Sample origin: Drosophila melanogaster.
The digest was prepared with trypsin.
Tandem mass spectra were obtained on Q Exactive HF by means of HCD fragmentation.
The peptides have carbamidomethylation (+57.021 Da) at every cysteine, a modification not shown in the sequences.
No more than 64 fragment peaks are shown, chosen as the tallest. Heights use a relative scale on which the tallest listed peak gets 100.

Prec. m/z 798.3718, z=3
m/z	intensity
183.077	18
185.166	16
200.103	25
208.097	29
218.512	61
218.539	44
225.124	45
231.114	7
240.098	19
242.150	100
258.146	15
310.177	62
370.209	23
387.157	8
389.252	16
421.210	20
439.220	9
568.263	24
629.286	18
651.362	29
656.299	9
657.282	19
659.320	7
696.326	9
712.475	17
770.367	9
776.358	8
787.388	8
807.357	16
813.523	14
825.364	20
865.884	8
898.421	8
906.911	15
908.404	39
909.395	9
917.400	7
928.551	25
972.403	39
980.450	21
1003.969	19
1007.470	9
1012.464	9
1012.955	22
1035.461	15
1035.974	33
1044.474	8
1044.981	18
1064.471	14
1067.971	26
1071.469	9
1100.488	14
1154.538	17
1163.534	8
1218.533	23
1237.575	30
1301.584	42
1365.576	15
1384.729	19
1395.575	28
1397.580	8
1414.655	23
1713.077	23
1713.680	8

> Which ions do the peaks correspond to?
y(2) (310.18), y(3) (439.22), y(4) (568.26), y(5) (696.33), y(6) (825.36), y(7) (972.40), y(8) (1071.47), y(9) (1218.53), y(10) (1365.58), b(2) (242.15), b(3) (370.21), y(3)-H2O (421.21), y(6)-H2O (807.36), y(7)-CH4SO (908.40), y(8)-CH4SO (1007.47), y(9)-CH4SO (1154.54), y(10)-CH4SO (1301.58), y(11)-CH4SO (1414.66), y(16)-NH3^2 (1067.97), b(2)-NH3 (225.12), b(7)-NH3 (898.42), b(12)-NH3^2 (776.36)

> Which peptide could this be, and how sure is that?
LQQFFNHIM[+15.9949]FVM[+15.9949]EQEEYK 99%

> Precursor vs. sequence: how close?
Referenced to the computed m/z of 798.3695, the error is +2.8 ppm.

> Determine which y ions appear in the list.
y2, y3, y4, y5, y6, y7, y8, y9 and y10.

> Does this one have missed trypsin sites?
No, none.

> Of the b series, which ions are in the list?
b2 and b3.